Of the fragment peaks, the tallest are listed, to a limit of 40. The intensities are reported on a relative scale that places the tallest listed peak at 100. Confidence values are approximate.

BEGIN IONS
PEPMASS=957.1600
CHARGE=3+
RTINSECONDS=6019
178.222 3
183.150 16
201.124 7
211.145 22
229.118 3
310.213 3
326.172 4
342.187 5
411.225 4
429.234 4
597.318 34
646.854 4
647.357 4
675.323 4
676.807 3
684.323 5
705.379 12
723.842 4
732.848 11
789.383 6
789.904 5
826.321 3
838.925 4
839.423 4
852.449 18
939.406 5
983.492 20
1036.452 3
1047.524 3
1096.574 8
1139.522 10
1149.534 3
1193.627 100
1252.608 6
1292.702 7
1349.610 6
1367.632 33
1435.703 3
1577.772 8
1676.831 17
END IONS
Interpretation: DISILQC[Carbamidomethyl]HGDLDPLVPLMFGSLTAEK
Match confidence: 90%
Modifications: carbamidomethylation on C7 | Elemental formula: C127H205N31O40S2 | Monoisotopic mass: 2868.4402 Da | Precursor error: +6.3 ppm | Bonds covered: 12 of 25 | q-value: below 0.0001 | Order not shown by the fragments: D1-I2, S3-I4, L5-D10, G20-K26
Assignments: 183.15 internal PL-28, 201.12 a(2), 211.15 internal PL, 229.12 b(2), 310.21 internal PLV, 326.17 internal LDP, 342.19 internal PLM, 411.23 b(4)-18, 429.23 b(4), 597.32 y(11)^2+, 646.85 y(12)^2+, 647.36 y(12)^2+ M+1, 675.32 b(12)-18^2+, 684.32 b(12)^2+, 705.38 y(7), 723.84 b(13)-18^2+, 732.85 b(13)^2+, 789.38 b(14)^2+, 838.93 b(15)^2+, 839.42 b(15)^2+ M+1, 852.45 y(8), 983.49 y(9), 1096.57 y(10), 1139.52 b(10), 1193.63 y(11), 1252.61 b(11), 1292.70 y(12), 1349.61 b(12)-18, 1367.63 b(12), 1577.77 b(14), 1676.83 b(15)

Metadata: Peptides were produced with trypsin as the protease. Data were collected with HCD fragmentation on Orbitrap Fusion Lumos.